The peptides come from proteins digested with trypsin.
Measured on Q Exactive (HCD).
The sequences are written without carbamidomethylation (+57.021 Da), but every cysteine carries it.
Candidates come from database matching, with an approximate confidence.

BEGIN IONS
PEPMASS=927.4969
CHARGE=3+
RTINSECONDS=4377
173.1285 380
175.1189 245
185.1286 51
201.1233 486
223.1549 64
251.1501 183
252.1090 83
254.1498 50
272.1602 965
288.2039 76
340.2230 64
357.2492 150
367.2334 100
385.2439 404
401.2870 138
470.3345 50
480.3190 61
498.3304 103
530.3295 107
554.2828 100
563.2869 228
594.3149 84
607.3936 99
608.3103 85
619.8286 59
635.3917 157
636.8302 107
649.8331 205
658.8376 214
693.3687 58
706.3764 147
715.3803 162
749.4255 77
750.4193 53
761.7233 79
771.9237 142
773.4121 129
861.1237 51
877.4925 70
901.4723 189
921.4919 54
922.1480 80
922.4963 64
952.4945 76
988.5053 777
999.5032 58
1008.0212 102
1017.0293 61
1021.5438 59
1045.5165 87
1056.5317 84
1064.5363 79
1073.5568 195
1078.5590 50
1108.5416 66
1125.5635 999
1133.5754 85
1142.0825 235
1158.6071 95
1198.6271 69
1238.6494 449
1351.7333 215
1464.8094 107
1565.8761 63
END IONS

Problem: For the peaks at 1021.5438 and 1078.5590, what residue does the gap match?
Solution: The peaks are 57.0152 apart, matching glycine (G) with residue mass 57.0215.

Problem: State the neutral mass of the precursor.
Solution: 2779.469 Da. Working: subtract the proton mass 1.00728 from the m/z, then multiply by 3.

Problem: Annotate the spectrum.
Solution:
1125.5635 → y9
272.1602 → b3
988.5053 → y8
201.1233 → b2
1238.6494 → y10
385.2439 → b4
173.1285 → a2
175.1189 → y1
1142.0825 → y20++
563.2869 → y9++
1351.7333 → y11
658.8376 → b13++
649.8331 → b13-H2O++
1073.5568 → y19++
901.4723 → y7
251.1501 → LH internal
715.3803 → b14++
635.3917 → b6
357.2492 → a4
706.3764 → b14-H2O++
771.9237 → b15++
401.2870 → y3
773.4121 → y6
530.3295 → y4
1464.8094 → y12
498.3304 → b5
1008.0212 → y18-NH3++
554.2828 → y9-H2O++
367.2334 → b4-H2O
607.3936 → a6
608.3103 → b12++
1133.5754 → y20-NH3++
252.1090 → HN internal
749.4255 → b7
288.2039 → y2
952.4945 → y17++
877.4925 → b8
1198.6271 → y21++
1108.5416 → y9-NH3
223.1549 → LH-CO internal
1565.8761 → y13
480.3190 → b5-H2O
619.8286 → y10++
1021.5438 → b10
921.4919 → precursor-H2O+++
185.1286 → LA internal
1078.5590 → b11
254.1498 → b3-H2O
470.3345 → a5

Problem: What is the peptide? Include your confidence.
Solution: SLALLHNQGSGHTLIIHSQNEEIIR
Confidence: 0.99

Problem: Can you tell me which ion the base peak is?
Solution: The ion observed at m/z 1125.5635 is y9. It represents the last 9 residues (HSQNEEIIR), charge 1+.

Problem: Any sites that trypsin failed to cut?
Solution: None present.

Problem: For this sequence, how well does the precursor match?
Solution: The deviation from the calculated m/z of 927.4983 is -1.5 ppm.